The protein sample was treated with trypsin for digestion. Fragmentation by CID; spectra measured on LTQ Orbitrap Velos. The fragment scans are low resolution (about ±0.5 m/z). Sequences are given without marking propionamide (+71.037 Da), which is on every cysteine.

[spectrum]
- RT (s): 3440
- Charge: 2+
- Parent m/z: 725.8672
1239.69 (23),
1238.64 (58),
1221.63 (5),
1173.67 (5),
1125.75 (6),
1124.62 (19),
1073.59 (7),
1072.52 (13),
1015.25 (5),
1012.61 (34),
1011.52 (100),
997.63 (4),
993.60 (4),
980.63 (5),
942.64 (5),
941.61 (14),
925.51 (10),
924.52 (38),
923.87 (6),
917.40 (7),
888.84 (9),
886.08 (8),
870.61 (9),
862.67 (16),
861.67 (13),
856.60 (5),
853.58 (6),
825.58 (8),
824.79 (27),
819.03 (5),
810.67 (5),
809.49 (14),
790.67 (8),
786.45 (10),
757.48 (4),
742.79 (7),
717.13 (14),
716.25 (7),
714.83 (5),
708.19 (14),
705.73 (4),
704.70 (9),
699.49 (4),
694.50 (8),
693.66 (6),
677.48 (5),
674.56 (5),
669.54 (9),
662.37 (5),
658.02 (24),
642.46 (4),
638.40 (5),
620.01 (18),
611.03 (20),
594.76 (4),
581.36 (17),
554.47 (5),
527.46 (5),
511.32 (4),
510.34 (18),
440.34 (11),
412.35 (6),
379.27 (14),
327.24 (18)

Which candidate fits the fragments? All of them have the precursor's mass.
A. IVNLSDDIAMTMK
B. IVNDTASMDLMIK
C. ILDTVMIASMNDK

Best fit: A
b and y ion matches: 20 for A, 5 for B and 2 for C.

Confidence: 99%
Marked peaks:
379.27  y3
581.36  y5
694.50  y6
809.49  y7
924.52  y8
1011.52  y9
1124.62  y10
1238.64  y11
620.01  y11^2
669.54  y12^2
327.24  b3
440.34  b4
527.46  b5
642.46  b6
757.48  b7
870.61  b8
941.61  b9
1072.52  b10
1173.67  b11
677.48  y6-NH3
993.60  y9-H2O
1221.63  y11-NH3
611.03  y11-H2O^2
853.58  b8-NH3
412.35  a4
510.34  y4 or b5-NH3
717.13  prec-H2O^2
810.67  y7 iso1
925.51  y8 iso1
942.64  b9 iso1
1012.61  y9 iso1
1073.59  b10 iso1
1125.75  y10 iso1
1239.69  y11 iso1